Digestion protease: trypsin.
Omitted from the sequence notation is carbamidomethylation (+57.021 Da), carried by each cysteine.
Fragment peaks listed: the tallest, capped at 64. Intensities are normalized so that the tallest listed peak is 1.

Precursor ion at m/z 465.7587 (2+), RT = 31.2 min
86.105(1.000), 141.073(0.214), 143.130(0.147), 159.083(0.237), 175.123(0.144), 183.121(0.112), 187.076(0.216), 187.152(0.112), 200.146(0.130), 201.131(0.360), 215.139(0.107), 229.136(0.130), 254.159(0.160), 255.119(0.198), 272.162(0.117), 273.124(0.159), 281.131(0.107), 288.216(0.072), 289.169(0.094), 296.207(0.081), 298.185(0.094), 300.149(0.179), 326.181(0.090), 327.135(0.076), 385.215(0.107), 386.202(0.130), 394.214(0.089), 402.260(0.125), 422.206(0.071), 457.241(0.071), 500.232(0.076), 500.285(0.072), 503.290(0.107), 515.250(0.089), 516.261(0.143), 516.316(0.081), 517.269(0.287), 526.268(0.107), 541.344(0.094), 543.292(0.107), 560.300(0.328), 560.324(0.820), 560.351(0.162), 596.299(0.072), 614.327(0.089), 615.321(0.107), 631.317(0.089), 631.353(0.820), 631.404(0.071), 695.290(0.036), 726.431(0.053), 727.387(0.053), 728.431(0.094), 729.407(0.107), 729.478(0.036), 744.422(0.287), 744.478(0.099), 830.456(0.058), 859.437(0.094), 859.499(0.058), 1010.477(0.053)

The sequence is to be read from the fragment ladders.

The precursor at m/z 465.7587, charge 2+, has a neutral mass of 929.503 Da.

Stepping through the y ions from the C-terminus, beginning from water plus a proton (19.018):
y1 175.123: +156.105 = R
y3 402.260: +227.137 = a gap that could be A + R, or L/I + N, or Q + V
y4 503.290: +101.030 = T
y5 560.324: +57.034 = G
y6 631.353: +71.029 = A
y7 744.422: +113.069 = L/I
y8 859.437: +115.015 = D
MH+ - last y ion: 71.07 = A

For the b series, read from the N-terminus and start from a proton (1.007):
b? 187.076: +186.069 = a gap that could be W, or A + D, or E + G
b? 300.149: +113.073 = L/I

Combined: ADLAGT[227.137 Da]R. These steps give only the mass of each gap. Mass does not tell L from I, so L stands for either.

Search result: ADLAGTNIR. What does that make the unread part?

227.137 Da is NI, whose residues add up to 227.127.
Its calculated mass is 929.493 Da, and the precursor gives 929.503.

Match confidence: 99%
Annotation: 175.123 = y1, 187.076 = b2, 272.162 = a3, 273.124 = internal-GTN, 300.149 = b3, 385.215 = y3-NH3, 386.202 = internal-GTNI, 402.260 = y3, 457.241 = p-NH3^2, 503.290 = y4, 543.292 = y5-NH3, 560.324 = y5, 614.327 = y6-NH3, 631.353 = y6, 726.431 = y7-H2O, 727.387 = y7-NH3, 744.422 = y7, 859.437 = y8